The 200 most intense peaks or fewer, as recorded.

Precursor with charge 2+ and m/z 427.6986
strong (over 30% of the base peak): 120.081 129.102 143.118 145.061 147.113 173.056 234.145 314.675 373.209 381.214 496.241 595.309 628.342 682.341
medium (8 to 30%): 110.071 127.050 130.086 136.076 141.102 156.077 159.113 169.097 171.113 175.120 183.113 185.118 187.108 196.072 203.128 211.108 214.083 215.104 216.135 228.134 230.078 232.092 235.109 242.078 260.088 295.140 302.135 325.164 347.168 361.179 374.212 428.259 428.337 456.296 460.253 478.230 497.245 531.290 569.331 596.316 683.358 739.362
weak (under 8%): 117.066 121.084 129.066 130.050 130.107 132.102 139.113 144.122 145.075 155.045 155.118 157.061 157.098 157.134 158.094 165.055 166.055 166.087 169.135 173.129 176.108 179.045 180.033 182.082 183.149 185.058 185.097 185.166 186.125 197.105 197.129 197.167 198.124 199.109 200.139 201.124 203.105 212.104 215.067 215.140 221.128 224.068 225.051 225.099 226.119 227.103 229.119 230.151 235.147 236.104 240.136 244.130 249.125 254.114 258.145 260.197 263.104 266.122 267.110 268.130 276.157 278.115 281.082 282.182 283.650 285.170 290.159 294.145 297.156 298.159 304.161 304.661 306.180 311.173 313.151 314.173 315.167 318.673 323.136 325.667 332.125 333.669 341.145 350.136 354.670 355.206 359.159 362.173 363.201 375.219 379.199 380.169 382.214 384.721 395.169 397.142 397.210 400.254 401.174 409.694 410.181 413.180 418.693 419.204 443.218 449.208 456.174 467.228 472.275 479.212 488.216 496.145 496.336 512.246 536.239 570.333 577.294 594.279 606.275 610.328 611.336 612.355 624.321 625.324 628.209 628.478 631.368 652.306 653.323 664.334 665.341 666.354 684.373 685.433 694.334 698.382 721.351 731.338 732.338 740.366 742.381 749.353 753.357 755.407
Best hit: DGSVDFSK (confidence 99%)
Modified residues: none | Matched intensity: 40% | Cleavages seen: 7 of 7 | From protein: Fgg protein (fgg, Q7ZVG7) | Residues the ladder does not order: none
Annotated peaks: 120.081 [immonium F], 121.084 [immonium F 13C], 129.102 [y1-H2O+], 130.086 [y1-NH3+], 130.107 [y1-H2O+ 13C], 145.061 [a2+], 147.113 [y1+], 155.045 [b2-H2O+], 173.056 [b2+], 216.135 [y2-H2O+], 226.119 [internal-GSV-H2O], 232.092 [a3+], 234.145 [y2+], 235.147 [y2+ 13C], 242.078 [b3-H2O+], 244.130 [internal-GSV], 260.088 [b3+], 298.159 [y5++], 302.135 [internal-SVD], 332.125 [internal-DFS-H2O], 341.145 [b4-H2O+], 350.136 [internal-DFS], 359.159 [b4+], 361.179 [y7-H2O++], 362.173 [internal-VDF], 363.201 [y3-H2O+], 381.214 [y3+], 382.214 [y3+ 13C], 418.693 [precursor-H2O++], 456.174 [b5-H2O+], 478.230 [y4-H2O+], 479.212 [y4-NH3+], 496.241 [y4+], 497.245 [y4+ 13C], 577.294 [y5-H2O+], 595.309 [y5+], 596.316 [y5+ 13C], 664.334 [y6-H2O+], 665.341 [y6-H2O+ 13C], 682.341 [y6+], 721.351 [y7-H2O+], 739.362 [y7+], 740.366 [y7+ 13C]

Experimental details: Origin (species): Danio rerio. Tissue lysis in NP-40 buffer, reduction/alkylation, protein aggregation capture on magnetic beads, trypsin/LysC digestion, C18 desalting; nanoLC 50 cm C18, 195 min gradient, Orbitrap Exploris 480 DDA Top15 HCD. The sample: material: gut; genotype: wild type. Proteins were subjected to digestion with trypsin. Run on Orbitrap Exploris 480, fragmented with HCD.